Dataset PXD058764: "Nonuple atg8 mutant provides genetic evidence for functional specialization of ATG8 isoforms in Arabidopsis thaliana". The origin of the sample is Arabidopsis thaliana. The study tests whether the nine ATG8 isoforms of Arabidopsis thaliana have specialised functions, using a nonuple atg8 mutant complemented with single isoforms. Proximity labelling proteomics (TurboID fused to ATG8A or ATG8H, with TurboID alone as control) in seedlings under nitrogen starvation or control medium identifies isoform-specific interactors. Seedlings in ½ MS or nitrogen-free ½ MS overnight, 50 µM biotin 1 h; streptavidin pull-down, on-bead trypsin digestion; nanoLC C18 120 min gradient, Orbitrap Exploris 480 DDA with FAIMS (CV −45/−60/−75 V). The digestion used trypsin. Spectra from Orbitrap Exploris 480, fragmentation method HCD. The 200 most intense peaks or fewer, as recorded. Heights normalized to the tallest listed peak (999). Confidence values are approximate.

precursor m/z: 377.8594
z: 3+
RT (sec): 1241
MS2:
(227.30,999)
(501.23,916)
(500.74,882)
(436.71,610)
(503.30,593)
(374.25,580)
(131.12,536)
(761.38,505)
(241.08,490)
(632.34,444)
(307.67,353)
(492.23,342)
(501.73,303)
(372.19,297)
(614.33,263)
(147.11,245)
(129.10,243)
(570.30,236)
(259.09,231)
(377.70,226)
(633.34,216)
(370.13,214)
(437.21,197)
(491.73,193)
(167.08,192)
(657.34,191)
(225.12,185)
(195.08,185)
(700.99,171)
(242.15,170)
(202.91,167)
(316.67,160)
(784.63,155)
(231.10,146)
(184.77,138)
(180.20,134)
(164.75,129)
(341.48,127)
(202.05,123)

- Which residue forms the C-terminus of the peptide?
  Lysine, i.e. K.

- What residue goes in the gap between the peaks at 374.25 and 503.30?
  The spacing of 129.05 matches glutamate (E), whose residue mass is 129.04.

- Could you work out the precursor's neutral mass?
  Neutral mass: 1130.556 Da; formula: (m/z − 1.00728) × 3.

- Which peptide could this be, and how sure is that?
  LQEEEEARK
ID confidence: confident, 99%
Alternative assignments: nothing close

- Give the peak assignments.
  - 129.10: y1-18
- 147.11: y1
- 225.12: b2-17
- 231.10: internal-EE-28
- 241.08: internal-EE-18
- 242.15: b2
- 259.09: internal-EE
- 307.67: y5-18^2
- 316.67: y5^2
- 372.19: parent-17^3
- 374.25: y3
- 436.71: y7-18^2
- 437.21: y7-18^2 isotope
- 500.74: y8-18^2
- 501.23: y8-17^2
- 501.73: y8-17^2 isotope
- 503.30: y4
- 614.33: y5-18
- 632.34: y5
- 633.34: y5 isotope
- 761.38: y6